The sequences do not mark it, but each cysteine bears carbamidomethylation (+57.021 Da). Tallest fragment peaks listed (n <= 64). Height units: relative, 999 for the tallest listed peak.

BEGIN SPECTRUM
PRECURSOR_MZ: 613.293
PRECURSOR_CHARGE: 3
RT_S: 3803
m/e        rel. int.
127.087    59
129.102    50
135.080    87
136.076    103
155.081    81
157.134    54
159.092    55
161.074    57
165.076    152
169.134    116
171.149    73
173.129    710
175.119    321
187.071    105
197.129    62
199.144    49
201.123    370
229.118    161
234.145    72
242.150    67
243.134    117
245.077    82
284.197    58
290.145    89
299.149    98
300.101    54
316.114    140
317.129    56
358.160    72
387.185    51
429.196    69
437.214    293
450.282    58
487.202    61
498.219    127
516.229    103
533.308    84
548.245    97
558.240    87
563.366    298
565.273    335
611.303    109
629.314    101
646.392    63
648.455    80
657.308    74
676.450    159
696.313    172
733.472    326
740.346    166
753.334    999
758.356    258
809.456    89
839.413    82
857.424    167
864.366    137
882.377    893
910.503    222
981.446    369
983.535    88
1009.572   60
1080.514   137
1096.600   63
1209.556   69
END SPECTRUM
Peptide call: SLADELEVVEGMQFDR
Confidence: 0.75
Not ruled out: SLEGELEVVEGMQFDR 0.25
Different peptides fit this precursor.
Ion assignments (first sequence): int(VV-CO) (171.149) | a2+ (173.129) | y1+ (175.119) | int(AD) (187.071) | int(VV) (199.144) | b2+ (201.123) | int(EV) (229.118) | int(EL) (243.134) | int(DE) (245.077) | y2+ (290.145) | int(ADE) (316.114) | int(GMQ) (317.129) | int(DEL) (358.160) | b4+ (387.185) | int(LADE) (429.196) | y3+ (437.214) | int(DELE) (487.202) | b5-H2O+ (498.219) | b5+ (516.229) | y4-NH3+ (548.245) | y4+ (565.273) | b6-H2O+ (611.303) | b6+ (629.314) | y5+ (696.313) | b7-H2O+ (740.346) | y6+ (753.334) | b7+ (758.356) | b8-H2O+ (839.413) | b8+ (857.424) | y7-H2O+ (864.366) | y7+ (882.377) | y8+ (981.446) | y9+ (1080.514) | y10+ (1209.556)

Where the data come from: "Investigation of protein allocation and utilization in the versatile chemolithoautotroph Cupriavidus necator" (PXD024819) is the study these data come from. The sample was obtained from Cupriavidus necator H16. Recorded for this sample: strain: H16 (DSM 428); genome: GCA_000009285.2; material: whole cells; setting: chemostat steady state; medium: minimal medium, ammonium limitation (fructose carbon source); dilution rate: 0.20 per hour. Digestion protease: trypsin. Peptides were fragmented with HCD and the spectra were recorded on Q Exactive HF.